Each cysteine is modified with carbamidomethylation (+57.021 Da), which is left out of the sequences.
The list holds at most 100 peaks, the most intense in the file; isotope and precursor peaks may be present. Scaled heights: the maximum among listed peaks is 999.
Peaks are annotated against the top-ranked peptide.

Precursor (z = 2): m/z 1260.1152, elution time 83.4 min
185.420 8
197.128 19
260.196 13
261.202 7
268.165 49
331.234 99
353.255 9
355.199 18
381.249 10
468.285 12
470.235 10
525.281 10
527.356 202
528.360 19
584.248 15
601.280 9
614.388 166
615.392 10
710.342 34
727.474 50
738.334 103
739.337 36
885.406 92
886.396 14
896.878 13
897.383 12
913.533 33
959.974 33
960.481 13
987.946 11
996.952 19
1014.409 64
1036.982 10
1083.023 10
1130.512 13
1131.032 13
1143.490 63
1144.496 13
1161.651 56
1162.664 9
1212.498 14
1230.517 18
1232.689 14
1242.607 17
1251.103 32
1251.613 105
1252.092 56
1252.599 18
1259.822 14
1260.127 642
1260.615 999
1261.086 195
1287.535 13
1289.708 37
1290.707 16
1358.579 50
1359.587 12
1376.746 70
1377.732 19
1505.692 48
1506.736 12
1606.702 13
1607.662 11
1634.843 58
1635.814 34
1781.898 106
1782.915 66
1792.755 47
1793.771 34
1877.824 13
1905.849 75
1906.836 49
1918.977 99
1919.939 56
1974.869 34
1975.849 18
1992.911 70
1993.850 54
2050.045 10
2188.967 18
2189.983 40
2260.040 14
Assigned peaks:
m/z 260.196: y2
m/z 331.234: y3
m/z 527.356: y5
m/z 614.388: y6
m/z 727.474: y7
m/z 913.533: y9
m/z 1161.651: y11
m/z 1232.689: y12
m/z 1289.708: y13
m/z 1376.746: y14
m/z 1634.843: y16
m/z 1781.898: y17
m/z 1918.977: y18
m/z 959.974: y18^2+
m/z 470.235: b5
m/z 601.280: b6
m/z 738.334: b7
m/z 885.406: b8
m/z 1143.490: b10
m/z 1230.517: b11
m/z 1287.535: b12
m/z 1358.579: b13
m/z 1606.702: b15
m/z 1792.755: b17
m/z 896.878: b17^2+
m/z 1905.849: b18
m/z 996.952: b19^2+
m/z 2188.967: b21
m/z 2260.040: b22
m/z 1130.512: b22^2+
m/z 584.248: b6-17
m/z 1212.498: b11-18
m/z 1974.869: b19-18
m/z 987.946: b19-18^2+
m/z 710.342: a7
m/z 1251.103: prec-18^2+
m/z 1251.613: prec-17^2+
m/z 197.128: internal PV
m/z 268.165: internal PVA
m/z 355.199: internal SPVA
m/z 381.249: internal PVAL
m/z 528.360: y5 iso1
m/z 615.392: y6 iso1
m/z 739.337: b7 iso1
m/z 897.383: b17^2+ iso1
m/z 960.481: y18^2+ iso1
m/z 1144.496: b10 iso1
m/z 1162.664: y11 iso1
m/z 1290.707: y13 iso1
m/z 1359.587: b13 iso1
m/z 1782.915: y17 iso1
m/z 1793.771: b17 iso1
m/z 1906.836: b18 iso1
m/z 2189.983: b21 iso1
Proposed sequence: VGAQNMHFEESGAFTGEISPVALK
Confidence in the match: 99%
Modifications: none | Formula: C111H171N29O36S | Calculated monoisotopic mass: 2518.2162 Da | Explained intensity: 48% | Bond coverage: 14 of 23 | Observed mass: 2518.216 Da | Order taken from the database: V1-N5, F14-T15, G16-E17, P20-V21, L23-K24

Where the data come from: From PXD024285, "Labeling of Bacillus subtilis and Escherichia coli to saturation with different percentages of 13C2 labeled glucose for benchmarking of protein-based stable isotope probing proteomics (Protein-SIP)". Species in the dataset: Escherichia coli and Bacillus subtilis subsp. subtilis 6051-HGW. Recorded for this sample: strain: ATCC 6051; material: cells; medium: Bacillus minimal medium with glucose; treatment: glucose-2-13C labeling; dose: 0% 13C2 glucose (natural abundance). The proteins underwent trypsin digestion. Which instrument and fragmentation? Q Exactive Plus and HCD.